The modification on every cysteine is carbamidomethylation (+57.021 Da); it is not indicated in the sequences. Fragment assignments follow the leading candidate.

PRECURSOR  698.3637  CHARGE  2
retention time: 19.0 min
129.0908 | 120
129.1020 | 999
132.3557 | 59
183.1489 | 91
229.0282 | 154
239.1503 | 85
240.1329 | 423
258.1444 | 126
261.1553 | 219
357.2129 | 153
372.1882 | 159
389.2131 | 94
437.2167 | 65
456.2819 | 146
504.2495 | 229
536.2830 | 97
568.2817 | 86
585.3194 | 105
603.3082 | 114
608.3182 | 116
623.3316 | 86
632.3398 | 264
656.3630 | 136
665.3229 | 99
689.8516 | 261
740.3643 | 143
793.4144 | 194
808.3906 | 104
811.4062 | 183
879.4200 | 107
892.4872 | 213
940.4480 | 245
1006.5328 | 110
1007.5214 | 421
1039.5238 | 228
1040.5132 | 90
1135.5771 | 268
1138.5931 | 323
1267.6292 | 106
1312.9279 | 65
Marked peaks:
b2-18: 240.1329
b9: 1007.5214
y10: 1138.5931
b10: 1135.5771
b11^2+: 632.3398
parent-17^2+: 689.8516
y8: 940.4480
y4: 504.2495
y9: 1039.5238
y2: 261.1553
b8: 892.4872
b7: 793.4144
y7: 811.4062
y3-17: 372.1882
b3: 357.2129
b4: 456.2819
y6: 740.3643
b6: 656.3630
b2: 258.1444
y5: 603.3082
y11: 1267.6292
b5: 585.3194
y3: 389.2131
b11-18^2+: 623.3316
b10^2+: 568.2817
internal VEAH: 437.2167
Ranked matches:
1. KEVVEAHVDQKN (confidence 0.99)
Elemental formula: C59H98N18O21 | Error: -1.8 ppm | Matched intensity: 68% | Bond coverage: 11 of 11 | From protein: Glutamine amidotransferase-like class 1 domain-containing protein 3, mitochondrial (GATD3, P0DPI2) | Residues: 223-234 | Taxon: Homo sapiens | Residues the ladder does not order: none

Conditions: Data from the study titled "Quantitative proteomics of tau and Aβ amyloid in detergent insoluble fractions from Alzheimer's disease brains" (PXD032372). The sample comes from Homo sapiens. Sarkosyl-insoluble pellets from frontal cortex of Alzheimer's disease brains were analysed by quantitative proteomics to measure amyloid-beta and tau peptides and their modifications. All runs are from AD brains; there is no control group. Experimental condition: material: frontal cortex; clinical group: Alzheimer's disease. The digest was prepared with Lys-N. The instrument was Orbitrap Eclipse, and the fragmentation method was HCD.